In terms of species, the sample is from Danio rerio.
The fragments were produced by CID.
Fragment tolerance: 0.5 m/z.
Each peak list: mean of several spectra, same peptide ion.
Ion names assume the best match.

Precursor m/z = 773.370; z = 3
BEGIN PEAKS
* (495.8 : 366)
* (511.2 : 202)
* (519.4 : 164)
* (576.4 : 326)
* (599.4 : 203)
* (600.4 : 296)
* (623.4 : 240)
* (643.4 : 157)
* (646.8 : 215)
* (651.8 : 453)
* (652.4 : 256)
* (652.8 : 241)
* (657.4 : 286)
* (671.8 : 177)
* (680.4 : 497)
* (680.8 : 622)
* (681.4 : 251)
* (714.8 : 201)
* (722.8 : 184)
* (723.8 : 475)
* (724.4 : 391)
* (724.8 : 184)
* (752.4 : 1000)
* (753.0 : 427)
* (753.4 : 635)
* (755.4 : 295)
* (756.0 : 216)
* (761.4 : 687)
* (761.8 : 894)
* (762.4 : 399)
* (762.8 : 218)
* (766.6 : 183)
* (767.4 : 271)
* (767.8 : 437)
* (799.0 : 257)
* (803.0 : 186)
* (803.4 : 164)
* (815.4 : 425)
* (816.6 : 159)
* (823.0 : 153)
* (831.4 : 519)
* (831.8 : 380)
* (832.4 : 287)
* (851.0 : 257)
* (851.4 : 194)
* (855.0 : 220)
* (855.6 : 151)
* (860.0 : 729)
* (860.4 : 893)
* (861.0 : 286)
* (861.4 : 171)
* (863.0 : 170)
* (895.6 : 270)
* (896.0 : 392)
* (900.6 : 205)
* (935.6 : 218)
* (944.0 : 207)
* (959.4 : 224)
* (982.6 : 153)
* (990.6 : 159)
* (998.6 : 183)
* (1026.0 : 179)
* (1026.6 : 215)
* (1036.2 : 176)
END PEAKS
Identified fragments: {"y5": 519.4, "y6": 576.4, "b7": 600.4, "y14^2": 623.4, "y15^2": 651.8, "b8": 657.4, "y16^2": 680.8, "y17^2": 723.8, "y18^2": 752.4, "precursor-18^3": 767.8, "y19^2": 803.0, "b10": 815.4, "b10 iso1": 816.6, "y20^2": 831.4, "y21^2": 860.4, "y22^2": 895.6, "b23^2": 900.6, "b24^2": 944.0, "b12": 959.4, "y11": 990.6}
Interpretation: [Acetyl]-ATAATAAGGTGSGGPSAGQTGAGSSIGR
How sure: 0.90
Modifications: acetylation on the N-terminus
Bonds covered: 13 of 27
Order not shown by the fragments: A1-A6, P15-A17, G18-A22, S25-R28